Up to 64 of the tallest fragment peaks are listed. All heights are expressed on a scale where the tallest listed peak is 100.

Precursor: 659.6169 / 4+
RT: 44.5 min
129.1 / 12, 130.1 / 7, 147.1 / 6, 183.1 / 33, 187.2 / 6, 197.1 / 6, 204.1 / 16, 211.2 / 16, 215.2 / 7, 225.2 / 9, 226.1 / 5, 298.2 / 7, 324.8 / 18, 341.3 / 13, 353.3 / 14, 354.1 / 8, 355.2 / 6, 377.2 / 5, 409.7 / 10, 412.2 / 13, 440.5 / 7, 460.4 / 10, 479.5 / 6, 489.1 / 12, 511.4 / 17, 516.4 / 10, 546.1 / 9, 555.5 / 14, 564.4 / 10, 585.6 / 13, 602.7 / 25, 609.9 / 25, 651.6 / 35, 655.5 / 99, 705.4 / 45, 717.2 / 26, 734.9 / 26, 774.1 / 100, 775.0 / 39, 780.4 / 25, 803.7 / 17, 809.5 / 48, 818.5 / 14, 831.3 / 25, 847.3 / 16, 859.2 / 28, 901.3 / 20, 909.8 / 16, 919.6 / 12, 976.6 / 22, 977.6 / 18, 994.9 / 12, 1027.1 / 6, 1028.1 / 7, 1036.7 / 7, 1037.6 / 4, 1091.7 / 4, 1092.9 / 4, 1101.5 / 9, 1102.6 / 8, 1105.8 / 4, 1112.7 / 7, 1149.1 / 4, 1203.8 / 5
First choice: PLSHEVISRQATINIGTIGHVAHGK
Chance of being right: 0.99
Modified residues: none
Chemical formula: C115H191N37O34
Monoisotopic mass: 2634.4354 Da
Error: +1.2 ppm
Backbone bonds with an ion: 17 of 24
Observed mass: 2634.438 Da
Annotation: 129.1 y1-H2O, 147.1 y1, 183.1 a2, 187.2 y2-NH3, 204.1 y2, 211.2 b2, 298.2 b3, 324.8 y6^2+, 341.3 y3, 353.3 y7^2+, 409.7 y8^2+, 412.2 y4, 460.4 y9^2+, 511.4 y5, 516.4 b14^3+, 564.4 b5, 602.7 y12^2+, 609.9 b11^2+, 651.6 b12-H2O^2+, 655.5 p-H2O^4+, 705.4 y7, 717.2 b13^2+, 774.1 b14^2+, 780.4 y22^3+, 818.5 y8, 859.2 b16^2+, 909.8 b17^2+, 919.6 y9, 976.6 y10, 977.6 y10 isotope, 994.9 b19^2+, 1036.7 y20^2+, 1101.5 y21^2+, 1112.7 b21^2+, 1203.8 y12

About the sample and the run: organism=Homo sapiens. Digestion: trypsin. The mass spectrometer used was Orbitrap Fusion, with HCD as the fragmentation method. Fragment tolerance: 0.5 m/z.